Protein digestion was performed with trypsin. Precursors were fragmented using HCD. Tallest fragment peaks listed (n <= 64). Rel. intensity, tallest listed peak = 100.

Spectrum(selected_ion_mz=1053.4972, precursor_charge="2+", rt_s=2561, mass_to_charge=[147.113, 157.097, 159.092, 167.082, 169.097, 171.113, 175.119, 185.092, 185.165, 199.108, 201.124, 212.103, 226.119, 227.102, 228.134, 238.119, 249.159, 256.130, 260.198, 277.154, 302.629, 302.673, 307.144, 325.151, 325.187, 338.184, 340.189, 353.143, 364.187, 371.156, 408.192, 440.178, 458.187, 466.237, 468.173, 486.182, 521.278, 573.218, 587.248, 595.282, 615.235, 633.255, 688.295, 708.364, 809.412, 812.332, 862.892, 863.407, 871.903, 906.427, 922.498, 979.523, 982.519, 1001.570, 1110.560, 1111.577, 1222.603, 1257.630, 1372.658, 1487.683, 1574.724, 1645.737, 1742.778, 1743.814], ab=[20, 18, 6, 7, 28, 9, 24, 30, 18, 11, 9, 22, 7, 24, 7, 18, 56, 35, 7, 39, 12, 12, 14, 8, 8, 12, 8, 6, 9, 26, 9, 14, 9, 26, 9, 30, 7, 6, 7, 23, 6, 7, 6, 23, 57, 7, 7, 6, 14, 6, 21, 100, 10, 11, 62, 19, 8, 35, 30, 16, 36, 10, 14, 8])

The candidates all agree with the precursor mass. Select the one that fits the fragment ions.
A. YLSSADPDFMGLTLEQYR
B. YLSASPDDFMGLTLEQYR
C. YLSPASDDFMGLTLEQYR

Answer: C
b and y ions matched to peaks: 15 for A, 16 for B and 18 for C.

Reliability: 99%
Annotated peaks:
internal SP-CO 157.097
internal SP-H2O 167.082
internal PA 169.097
internal GL 171.113
y1 175.119
internal SP 185.092
internal LS 201.124
internal SPA-H2O 238.119
a2 249.159
internal SPA 256.130
b2 277.154
y2 338.184
b3 364.187
internal PASD 371.156
y3 466.237
internal PASDD 486.182
y4 595.282
internal PASDDF 633.255
y5 708.364
y6 809.412
y15-H2O 2+ 862.892
y15 2+ 871.903
y16-H2O 2+ 906.427
y7 922.498
y8 979.523
y9 1110.560
y10 1257.630
y11 1372.658
y12 1487.683
y13 1574.724
y14 1645.737
y15 1742.778